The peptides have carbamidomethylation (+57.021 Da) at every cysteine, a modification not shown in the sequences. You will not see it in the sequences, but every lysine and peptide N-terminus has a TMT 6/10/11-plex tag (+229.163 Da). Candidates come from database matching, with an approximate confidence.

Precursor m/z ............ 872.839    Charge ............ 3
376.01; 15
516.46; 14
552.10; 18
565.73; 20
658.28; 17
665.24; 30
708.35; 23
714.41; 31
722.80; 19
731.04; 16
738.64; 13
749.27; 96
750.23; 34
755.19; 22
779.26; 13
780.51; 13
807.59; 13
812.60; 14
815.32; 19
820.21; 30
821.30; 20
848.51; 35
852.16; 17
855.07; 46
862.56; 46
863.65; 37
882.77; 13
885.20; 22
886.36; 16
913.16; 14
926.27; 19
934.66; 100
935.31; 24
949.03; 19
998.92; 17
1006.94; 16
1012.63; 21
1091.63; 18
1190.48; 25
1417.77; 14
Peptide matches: not identified

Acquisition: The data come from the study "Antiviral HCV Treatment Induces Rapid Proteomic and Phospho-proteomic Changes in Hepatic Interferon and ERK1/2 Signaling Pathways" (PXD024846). Sample source (organism): Homo sapiens. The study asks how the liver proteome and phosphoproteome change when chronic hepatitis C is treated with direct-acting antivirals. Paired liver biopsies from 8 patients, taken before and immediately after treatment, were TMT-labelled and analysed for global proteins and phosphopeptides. Conditions of this sample: material: liver biopsy; clinical group: chronic hepatitis C virus infection; treatment: before and after direct-acting antiviral therapy mixed in TMT plex. Instrument used: Orbitrap Fusion. Fragment tolerance: 0.5 m/z.